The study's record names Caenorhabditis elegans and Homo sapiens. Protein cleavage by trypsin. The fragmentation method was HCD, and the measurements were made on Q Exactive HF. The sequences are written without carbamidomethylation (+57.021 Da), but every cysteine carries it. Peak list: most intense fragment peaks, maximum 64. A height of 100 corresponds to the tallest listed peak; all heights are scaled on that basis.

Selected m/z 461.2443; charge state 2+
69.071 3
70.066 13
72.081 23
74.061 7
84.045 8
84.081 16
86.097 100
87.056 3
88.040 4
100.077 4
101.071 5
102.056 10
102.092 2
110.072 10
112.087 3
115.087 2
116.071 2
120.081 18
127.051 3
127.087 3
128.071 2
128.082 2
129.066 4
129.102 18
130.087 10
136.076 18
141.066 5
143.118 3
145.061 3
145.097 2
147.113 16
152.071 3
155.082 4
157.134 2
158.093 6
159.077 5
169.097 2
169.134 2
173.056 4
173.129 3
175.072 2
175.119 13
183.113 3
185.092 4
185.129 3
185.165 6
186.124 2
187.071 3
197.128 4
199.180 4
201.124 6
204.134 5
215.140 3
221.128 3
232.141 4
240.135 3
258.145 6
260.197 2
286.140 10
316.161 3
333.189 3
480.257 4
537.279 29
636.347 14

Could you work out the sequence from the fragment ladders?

The neutral mass calculated from the precursor m/z 461.2443 and charge 2+ is 920.474 Da.

y fragments, read from the C-terminus, starting with one water and one proton (19.018):
y1 175.119: +156.101 = R
y2 232.141: +57.022 = G
y3 333.189: +101.048 = T
y4 480.257: +147.068 = F
y5 537.279: +57.022 = G
y6 636.347: +99.068 = V
Between the last y ion and the whole peptide (MH+): 285.13 = a gap consistent with E + R, or V + W

Stepping through the b ions from the N-terminus, beginning from a proton (1.007):
b2 173.056: +172.049 = a gap consistent with D + G
b3 286.140: +113.084 = L/I

Together the steps give (172.049 Da)LVGFTGR, with each open stretch written as its mass. Leu and Ile weigh the same, so both are written L.

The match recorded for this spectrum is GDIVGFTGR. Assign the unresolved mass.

Gap 172.049 -> GD (172.048)
Peptide mass: 920.472 Da (calculated).

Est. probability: 0.99
Identified fragments:
immonium V	72.081
immonium T	74.061
immonium L/I	86.097
immonium D	88.040
immonium R-NH3	112.087
immonium F	120.081
int(TG-H2O)	141.066
a2	145.061
y1-NH3	158.093
int(TG)	159.077
b2	173.056
y1	175.119
y2	232.141
a3	258.145
b3	286.140
y3-NH3	316.161
y3	333.189
y4	480.257
y5	537.279
y6	636.347